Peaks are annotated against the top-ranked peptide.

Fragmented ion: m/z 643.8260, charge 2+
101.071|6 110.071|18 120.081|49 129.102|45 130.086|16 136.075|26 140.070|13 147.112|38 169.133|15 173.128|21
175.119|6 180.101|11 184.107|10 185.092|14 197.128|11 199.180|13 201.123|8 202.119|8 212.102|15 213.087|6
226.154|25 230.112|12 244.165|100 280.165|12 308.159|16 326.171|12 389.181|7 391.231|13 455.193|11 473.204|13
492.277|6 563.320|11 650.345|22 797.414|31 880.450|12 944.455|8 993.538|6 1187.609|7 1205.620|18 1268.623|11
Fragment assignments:
147.112	y1 +K
244.165	y2 +P
391.231	y3 +F
492.277	y4 +T
563.320	y5 +A
650.345	y6 +S
797.414	y7 +F
944.455	y8 +M[Oxidation]
230.112	b2 +QT
129.102	y1-18
130.086	y1-17
226.154	y2-18
880.450	y8-64
993.538	y9-64
212.102	b2-18
213.087	b2-17
326.171	b3-17
473.204	b4-17
101.071	a1
202.119	a2
120.081	F immonium
Top candidate: QTLM[Oxidation]FSATFPK
Estimated probability: 0.99
PTMs: oxidation on M4 | Error: -0.2 ppm | Explained intensity: 65% | Backbone bonds with an ion: 9 of 10 | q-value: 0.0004 | Precursor neutral mass: 1285.637 Da | Residues whose order the peaks leave open: Q1-T2

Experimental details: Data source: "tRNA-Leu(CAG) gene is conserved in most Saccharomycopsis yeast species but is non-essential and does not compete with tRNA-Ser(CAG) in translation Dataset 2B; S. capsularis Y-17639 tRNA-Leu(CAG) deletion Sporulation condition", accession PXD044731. The sample under study is from Saccharomycopsis capsularis. The sample: strain: NRRL Y-17639; genotype: tRNA-Leu(CAG) deletion; material: cells; treatment: sporulation condition; medium: YM agar; time: 24 days at 25 °C. The protease used was trypsin. Recorded on Q Exactive. The software merged each recognised isotope cluster into one peak at charge 1.